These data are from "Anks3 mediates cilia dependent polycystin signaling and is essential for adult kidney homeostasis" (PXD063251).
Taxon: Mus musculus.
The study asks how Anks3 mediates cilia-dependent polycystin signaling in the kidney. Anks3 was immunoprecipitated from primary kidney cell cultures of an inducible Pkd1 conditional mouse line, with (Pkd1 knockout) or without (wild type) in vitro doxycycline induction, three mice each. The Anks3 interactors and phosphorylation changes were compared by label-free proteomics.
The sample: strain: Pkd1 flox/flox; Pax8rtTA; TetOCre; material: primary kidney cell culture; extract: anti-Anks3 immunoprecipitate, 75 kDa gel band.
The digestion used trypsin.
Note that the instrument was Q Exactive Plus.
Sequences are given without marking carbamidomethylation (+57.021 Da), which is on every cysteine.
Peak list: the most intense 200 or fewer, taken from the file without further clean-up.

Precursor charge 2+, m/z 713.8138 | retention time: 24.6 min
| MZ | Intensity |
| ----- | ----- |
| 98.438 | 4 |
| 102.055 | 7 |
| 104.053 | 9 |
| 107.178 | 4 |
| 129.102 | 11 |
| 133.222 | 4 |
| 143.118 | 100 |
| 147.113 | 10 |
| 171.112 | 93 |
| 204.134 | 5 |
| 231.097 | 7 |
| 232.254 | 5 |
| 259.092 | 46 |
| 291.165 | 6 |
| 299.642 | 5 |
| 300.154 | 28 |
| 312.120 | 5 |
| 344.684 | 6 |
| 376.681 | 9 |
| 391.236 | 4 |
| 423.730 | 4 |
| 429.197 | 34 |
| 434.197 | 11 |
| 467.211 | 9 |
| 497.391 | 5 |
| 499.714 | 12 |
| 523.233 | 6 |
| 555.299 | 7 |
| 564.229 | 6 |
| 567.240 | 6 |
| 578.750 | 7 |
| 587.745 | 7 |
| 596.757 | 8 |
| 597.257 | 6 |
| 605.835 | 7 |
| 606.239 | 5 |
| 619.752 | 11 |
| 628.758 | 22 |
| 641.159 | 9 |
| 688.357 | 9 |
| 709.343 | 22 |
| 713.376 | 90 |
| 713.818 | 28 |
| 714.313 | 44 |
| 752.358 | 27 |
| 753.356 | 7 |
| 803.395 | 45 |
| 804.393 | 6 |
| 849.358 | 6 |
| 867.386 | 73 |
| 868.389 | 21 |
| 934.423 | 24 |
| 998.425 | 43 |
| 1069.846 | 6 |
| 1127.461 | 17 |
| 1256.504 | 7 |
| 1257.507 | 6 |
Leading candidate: AVEEMN[+0.9840]GKEM[+15.9949]SGK
P(correct): 99%
Molecular formula: C56H95N15O24S2
Explained intensity: 66%
Bonds covered: 9 of 12
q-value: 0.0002
Measured neutral mass: 1425.613 Da
Stretches of unproven order: A1-V2, G7-K8, E9-M10
Marked peaks:
102.055 immonium E
104.053 immonium M
129.102 y1-H2O
143.118 a2
147.113 y1
171.112 b2
204.134 y2
231.097 int. EE-CO
259.092 int. EE
291.165 y3
300.154 b3
344.684 y7-CH4SO^2
376.681 y7^2
429.197 b4
434.197 y8^2
499.714 y9^2
564.229 y10^2
567.240 y5
596.757 y11-CH4SO^2
597.257 y11-CH4SO^2 M+1
619.752 y11-H2O^2
628.758 y11^2
688.357 y7-CH4SO
752.358 y7
753.356 y7 M+1
867.386 y8
868.389 y8 M+1
934.423 y9-CH4SO
998.425 y9
1127.461 y10
1256.504 y11
1257.507 y11 M+1